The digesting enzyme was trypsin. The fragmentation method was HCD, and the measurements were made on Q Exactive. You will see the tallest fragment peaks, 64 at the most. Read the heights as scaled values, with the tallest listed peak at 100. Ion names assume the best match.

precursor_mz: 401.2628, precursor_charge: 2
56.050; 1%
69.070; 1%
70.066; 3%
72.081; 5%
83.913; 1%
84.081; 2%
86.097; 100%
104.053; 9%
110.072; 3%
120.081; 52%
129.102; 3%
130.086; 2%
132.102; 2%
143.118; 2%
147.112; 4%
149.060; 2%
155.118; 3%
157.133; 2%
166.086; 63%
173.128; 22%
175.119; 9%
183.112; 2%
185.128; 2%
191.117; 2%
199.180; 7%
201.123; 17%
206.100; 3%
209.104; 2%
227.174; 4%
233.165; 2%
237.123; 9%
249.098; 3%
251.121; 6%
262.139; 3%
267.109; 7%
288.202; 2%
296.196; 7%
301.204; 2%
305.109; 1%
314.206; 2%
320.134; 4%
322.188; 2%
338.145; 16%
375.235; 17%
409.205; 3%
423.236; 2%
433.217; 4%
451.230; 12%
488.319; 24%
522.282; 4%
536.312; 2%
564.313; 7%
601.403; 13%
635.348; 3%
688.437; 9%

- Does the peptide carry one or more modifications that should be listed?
  No reportable modification.

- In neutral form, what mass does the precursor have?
  (m/z − 1.00728) × 2 = 800.511 Da.

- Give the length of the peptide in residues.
  A total of 7 residues.

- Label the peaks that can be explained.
  175.119 y(1); 288.202 y(2); 375.235 y(3); 488.319 y(4); 601.403 y(5); 301.204 y(5)^2; 688.437 y(6); 201.123 b(2); 314.206 b(3); 183.112 b(2)-H2O; 296.196 b(3)-H2O; 173.128 a(2); 199.180 internal IL-CO; 227.174 internal IL; 86.097 imm L/I

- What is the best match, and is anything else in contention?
    LSILSLR (99%)

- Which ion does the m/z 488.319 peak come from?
  m/z 488.319 represents y(4), namely the last 4 residues (LSLR), charge 1+.

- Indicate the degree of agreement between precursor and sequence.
  From the calculated m/z, 401.2633, an error of -1.2 ppm follows.